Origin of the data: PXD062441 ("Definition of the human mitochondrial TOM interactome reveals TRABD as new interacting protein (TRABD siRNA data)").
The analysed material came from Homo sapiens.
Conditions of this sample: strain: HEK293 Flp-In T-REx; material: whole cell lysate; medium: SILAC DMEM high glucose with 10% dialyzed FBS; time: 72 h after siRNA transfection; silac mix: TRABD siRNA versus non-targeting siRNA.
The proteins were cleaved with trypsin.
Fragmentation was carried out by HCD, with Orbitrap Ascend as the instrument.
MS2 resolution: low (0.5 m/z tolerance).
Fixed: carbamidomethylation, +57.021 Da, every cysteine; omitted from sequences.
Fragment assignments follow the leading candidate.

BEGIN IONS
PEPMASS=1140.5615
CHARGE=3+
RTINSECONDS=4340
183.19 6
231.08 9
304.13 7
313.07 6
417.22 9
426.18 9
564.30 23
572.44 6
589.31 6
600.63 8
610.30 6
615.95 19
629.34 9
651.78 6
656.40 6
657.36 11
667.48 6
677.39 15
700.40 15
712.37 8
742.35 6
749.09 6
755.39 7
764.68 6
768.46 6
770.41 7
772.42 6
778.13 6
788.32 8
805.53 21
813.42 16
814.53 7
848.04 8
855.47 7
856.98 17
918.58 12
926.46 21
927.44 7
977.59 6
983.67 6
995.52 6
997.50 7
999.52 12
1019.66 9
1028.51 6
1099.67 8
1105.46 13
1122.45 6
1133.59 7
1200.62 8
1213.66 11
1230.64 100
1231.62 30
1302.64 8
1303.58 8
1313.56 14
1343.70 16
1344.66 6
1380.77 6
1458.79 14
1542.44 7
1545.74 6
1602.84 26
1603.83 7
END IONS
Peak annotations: -
Peptide: no peptide assigned
Neutral mass: 3418.663 Da